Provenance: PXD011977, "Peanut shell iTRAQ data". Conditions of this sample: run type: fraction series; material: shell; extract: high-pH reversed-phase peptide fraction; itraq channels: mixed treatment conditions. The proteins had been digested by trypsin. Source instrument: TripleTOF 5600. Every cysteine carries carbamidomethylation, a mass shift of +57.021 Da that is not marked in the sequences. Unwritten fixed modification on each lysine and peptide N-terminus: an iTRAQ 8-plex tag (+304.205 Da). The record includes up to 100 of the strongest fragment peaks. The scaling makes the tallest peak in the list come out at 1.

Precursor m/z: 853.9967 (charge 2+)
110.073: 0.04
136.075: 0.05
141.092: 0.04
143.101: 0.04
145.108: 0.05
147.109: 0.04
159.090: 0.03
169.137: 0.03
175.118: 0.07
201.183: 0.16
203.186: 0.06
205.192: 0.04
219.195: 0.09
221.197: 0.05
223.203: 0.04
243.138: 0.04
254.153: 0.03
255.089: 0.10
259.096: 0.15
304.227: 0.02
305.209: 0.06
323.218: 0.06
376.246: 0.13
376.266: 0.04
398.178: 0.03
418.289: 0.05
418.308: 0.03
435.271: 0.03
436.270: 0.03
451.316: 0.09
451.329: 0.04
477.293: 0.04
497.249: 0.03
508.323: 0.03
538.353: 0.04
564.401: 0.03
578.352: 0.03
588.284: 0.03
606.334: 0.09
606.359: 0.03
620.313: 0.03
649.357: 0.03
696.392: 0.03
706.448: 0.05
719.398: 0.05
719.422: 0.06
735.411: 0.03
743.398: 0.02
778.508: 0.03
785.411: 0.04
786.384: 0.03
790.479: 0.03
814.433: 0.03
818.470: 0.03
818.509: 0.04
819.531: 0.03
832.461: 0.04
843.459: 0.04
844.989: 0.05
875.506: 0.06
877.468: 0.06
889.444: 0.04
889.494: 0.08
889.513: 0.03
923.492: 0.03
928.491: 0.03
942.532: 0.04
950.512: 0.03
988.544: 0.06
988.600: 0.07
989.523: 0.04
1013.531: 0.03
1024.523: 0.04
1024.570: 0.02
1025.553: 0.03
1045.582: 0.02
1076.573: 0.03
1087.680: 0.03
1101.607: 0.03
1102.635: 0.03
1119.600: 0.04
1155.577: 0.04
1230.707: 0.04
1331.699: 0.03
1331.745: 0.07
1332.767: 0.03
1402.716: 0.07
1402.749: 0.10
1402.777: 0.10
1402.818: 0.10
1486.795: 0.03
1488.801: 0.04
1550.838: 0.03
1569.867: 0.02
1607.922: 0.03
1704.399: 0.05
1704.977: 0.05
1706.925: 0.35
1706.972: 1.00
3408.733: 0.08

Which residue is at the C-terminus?
It is arginine (R).

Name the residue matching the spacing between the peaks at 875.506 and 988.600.
Peak-to-peak difference 113.094; matches leucine or isoleucine (L/I), residue mass 113.084.

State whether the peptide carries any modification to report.
No modification to report.

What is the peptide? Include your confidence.
ATELVGIVAMSVGR [99%]

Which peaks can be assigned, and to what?
1706.972: p, 376.246: b1, 606.334: b3, 889.494: y9, 988.600: b7, 1331.745: y13, 175.118: y1, 719.422: b4, 875.506: b6, 988.544: y10, 844.989: p-H2O++, 719.398: y7, 1230.707: y12, 832.461: y8, 477.293: b2, 620.313: y6, 1087.680: b8, 578.352: a3

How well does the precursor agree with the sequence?
The error is +5.0 ppm relative to the theoretical m/z of 853.9924.

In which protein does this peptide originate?
Importin N-terminal domain-containing protein (Ahy_B10g101403, A0A444WZK5), residues 571 to 584.

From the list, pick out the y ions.
y1, y6, y7, y8, y9, y10, y12 and y13.

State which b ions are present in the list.
b1, b2, b3, b4, b6, b7 and b8.